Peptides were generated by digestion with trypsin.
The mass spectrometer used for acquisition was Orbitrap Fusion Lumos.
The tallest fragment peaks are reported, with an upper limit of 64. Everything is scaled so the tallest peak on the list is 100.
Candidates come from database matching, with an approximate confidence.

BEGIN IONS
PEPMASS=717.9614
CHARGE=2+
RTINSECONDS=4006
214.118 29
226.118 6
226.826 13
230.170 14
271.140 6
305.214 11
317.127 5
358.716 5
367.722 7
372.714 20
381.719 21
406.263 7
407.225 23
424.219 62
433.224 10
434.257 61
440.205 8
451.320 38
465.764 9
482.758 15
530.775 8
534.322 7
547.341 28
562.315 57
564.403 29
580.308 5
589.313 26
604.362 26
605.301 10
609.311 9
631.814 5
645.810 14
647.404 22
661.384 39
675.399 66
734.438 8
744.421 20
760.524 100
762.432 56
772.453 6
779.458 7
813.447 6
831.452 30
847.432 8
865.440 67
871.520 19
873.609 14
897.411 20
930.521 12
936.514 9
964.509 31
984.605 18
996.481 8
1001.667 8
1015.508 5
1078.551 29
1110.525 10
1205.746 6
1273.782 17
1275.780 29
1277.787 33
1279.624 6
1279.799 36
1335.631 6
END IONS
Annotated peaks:
mz,ion
305.214,cleaved tag
406.263,a1
434.257,b1
451.320,y1
534.322,a2
562.315,b2
564.403,y2
647.404,a3
675.399,b3
760.524,y4
772.453,b4
871.520,b5
873.609,y5
984.605,b6
1001.667,y6
Likeliest peptide: (tmtpro)-EQLPVLK(tmtpro) (confidence 90%)
Modified residues: a TMTpro tag on the N-terminus and a TMTpro tag on K7
Formula: C54[13C]14H117N11[15N]4O17
Precursor mass error: -1.4 ppm
Bonds covered: 6 of 6
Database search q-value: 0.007
Measured neutral mass: 1433.908 Da
Order not fixed by the main ion series: none